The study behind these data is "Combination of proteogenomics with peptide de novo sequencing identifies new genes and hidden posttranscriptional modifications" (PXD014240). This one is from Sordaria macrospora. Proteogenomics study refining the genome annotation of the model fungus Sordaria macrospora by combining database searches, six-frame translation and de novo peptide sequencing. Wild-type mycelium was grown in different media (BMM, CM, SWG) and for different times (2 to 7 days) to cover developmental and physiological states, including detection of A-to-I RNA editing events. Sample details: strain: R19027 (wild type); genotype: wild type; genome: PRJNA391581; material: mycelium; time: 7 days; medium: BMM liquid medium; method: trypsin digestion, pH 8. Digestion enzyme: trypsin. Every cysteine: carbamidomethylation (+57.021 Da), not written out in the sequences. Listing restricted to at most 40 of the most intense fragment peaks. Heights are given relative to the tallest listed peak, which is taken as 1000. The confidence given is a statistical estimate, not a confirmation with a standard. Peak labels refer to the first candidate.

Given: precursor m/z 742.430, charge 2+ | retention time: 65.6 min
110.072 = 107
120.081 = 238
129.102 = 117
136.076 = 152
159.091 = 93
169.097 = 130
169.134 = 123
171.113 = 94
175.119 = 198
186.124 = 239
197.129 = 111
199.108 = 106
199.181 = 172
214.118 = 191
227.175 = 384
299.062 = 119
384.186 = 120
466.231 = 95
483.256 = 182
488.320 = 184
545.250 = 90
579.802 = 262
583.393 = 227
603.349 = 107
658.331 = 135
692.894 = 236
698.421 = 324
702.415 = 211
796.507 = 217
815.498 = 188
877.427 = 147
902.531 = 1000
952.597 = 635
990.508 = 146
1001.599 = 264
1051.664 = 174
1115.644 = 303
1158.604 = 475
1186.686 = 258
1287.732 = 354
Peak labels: no assignments
Candidate sequences: no reliable match